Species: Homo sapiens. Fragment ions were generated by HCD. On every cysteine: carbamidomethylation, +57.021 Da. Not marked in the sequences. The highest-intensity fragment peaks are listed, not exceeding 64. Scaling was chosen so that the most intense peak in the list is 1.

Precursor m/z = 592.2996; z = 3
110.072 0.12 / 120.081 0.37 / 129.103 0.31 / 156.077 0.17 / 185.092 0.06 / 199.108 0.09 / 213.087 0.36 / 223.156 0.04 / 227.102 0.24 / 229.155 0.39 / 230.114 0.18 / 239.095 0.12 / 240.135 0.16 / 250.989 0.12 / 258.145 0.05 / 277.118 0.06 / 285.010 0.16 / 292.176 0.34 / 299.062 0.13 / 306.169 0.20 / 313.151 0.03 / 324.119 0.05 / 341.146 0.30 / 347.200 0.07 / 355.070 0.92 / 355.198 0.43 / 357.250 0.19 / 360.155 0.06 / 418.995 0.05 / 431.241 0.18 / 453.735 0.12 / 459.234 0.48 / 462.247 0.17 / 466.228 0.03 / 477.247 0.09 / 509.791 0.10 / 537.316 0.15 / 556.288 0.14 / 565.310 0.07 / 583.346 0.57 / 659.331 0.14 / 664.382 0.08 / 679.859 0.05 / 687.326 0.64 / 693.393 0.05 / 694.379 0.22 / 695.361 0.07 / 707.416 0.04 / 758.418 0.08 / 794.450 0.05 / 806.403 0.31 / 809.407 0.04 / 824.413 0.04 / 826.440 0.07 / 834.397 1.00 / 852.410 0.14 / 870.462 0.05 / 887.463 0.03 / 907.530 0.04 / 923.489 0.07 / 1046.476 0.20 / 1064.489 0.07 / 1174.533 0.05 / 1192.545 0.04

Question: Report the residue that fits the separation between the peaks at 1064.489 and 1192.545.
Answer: That is a gap of 128.056, so it matches glutamine (Q) (residue mass 128.059).

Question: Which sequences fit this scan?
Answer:
1) EPLHPMFPDQPEKPL (confidence 99%)

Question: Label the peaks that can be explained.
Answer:
imm H 110.072
imm F 120.081
PD-CO internal 185.092
a_2+ 199.108
PD internal 213.087
b_2+ 227.102
y_2+ 229.155
EK-H2O internal 240.135
EK internal 258.145
y_5++ 292.176
PDQ internal 341.146
y_6-H2O++ 347.200
PEK internal 355.198
y_3+ 357.250
FPD internal 360.155
y_8-NH3++ 453.735
b_4-H2O+ 459.234
y_8++ 462.247
b_8-H2O++ 466.228
b_4+ 477.247
b_5-H2O+ 556.288
y_5+ 583.346
b_6-H2O+ 687.326
y_6-H2O+ 693.393
y_6-NH3+ 694.379
y_7-NH3+ 809.407
a_7+ 824.413
y_7+ 826.440
b_7-H2O+ 834.397
b_7+ 852.410
y_8+ 923.489
b_9-H2O+ 1046.476
b_9+ 1064.489
b_10-H2O+ 1174.533
b_10+ 1192.545

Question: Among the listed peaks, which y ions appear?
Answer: y2, y3, y5, y7 and y8.

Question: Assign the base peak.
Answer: The m/z 834.397 peak is b_7-H2O+, meaning the first 7 residues (EPLHPMF), charge 1+ after loss of water.

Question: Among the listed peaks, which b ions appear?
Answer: b2, b4, b7, b9 and b10.